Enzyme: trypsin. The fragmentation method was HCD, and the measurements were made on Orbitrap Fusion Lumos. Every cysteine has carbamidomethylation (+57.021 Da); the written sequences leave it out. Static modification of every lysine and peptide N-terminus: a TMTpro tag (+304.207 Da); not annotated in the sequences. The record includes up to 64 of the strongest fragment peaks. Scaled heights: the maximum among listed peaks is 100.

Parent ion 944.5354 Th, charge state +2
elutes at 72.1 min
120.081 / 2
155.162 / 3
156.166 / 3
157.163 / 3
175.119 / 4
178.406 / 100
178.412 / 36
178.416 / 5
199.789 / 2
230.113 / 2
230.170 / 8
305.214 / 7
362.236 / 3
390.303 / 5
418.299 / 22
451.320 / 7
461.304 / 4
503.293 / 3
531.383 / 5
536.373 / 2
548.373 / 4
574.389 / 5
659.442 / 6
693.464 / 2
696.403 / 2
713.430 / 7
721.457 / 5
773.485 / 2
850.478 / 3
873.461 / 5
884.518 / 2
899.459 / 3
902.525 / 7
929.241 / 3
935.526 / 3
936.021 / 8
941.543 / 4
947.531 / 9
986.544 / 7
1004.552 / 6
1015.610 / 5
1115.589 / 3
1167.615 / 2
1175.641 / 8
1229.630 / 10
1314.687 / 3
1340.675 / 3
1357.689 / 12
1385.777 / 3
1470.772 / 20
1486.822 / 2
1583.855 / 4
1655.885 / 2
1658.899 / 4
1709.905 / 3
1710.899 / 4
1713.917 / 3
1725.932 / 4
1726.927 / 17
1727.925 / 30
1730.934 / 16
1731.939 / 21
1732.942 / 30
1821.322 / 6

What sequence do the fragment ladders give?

The precursor at m/z 944.5354 with charge 2+ has a neutral mass of 1887.056 Da.

Series: y; read from: C-terminus; start: water plus a proton (19.018):
y1 175.119: +156.101 = R
y(n) 503.293: +328.174 = unidentified residues
y(n) 713.430: +210.137 = tentatively L/I + P, order unknown
y(n) 873.461: +160.031 = C(+57.02)
y(n) 986.544: +113.083 = L/I
y(n) 1115.589: +129.045 = E
y(n) 1229.630: +114.041 = N
y(n) 1357.689: +128.059 = Q
y(n) 1470.772: +113.083 = L/I
Delta (MH+ - last y): 417.29 = L/I with the terminal +304.21

In the b series, reading runs from the N-terminus and begins at a proton (1.007):
b1 418.299: +417.292 = L/I with the terminal +304.21
b2 531.383: +113.084 = L/I
b3 659.442: +128.059 = Q
b4 773.485: +114.043 = N
b5 902.525: +129.040 = E
b6 1015.610: +113.085 = L/I
b7 1175.641: +160.031 = C(+57.02)
b9 1385.777: +210.136 = tentatively L/I + P, order unknown
b10 1486.822: +101.045 = T
What is left from the last b ion to MH+ less water: 383.23 = unidentified residues

b 1486.822 plus y 175.119 differs from the neutral mass plus two protons by 227.13 = tentatively A + R, or L/I + N, or Q + V, order unknown

Partial sequence: LLQNELC(210.136 Da)T(227.13 Da)R. I and L are not distinguished.

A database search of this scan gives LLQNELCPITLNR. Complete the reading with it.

210.136: PI, 210.137 by calculation
227.13: LN, 227.127 by calculation
The peptide's calculated mass is 1887.057 Da.

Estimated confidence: secure, 99%
What each peak is:
| m/z | ion |
|---|---|
| 418.299 | b1+ |
| 1470.772 | y12+ |
| 1357.689 | y11+ |
| 1229.630 | y10+ |
| 1175.641 | b7+ |
| 936.021 | parent-NH3++ |
| 713.430 | y6+ |
| 986.544 | y8+ |
| 902.525 | b5+ |
| 305.214 | whole tag |
| 659.442 | b3+ |
| 1015.610 | b6+ |
| 531.383 | b2+ |
| 390.303 | a1+ |
| 873.461 | y7+ |
| 175.119 | y1+ |
| 1115.589 | y9+ |
| 935.526 | parent-H2O++ |
| 503.293 | y4+ |
| 1385.777 | b9+ |
| 773.485 | b4+ |
| 1486.822 | b10+ |
| 696.403 | y6-NH3+ |
| 884.518 | b5-H2O+ |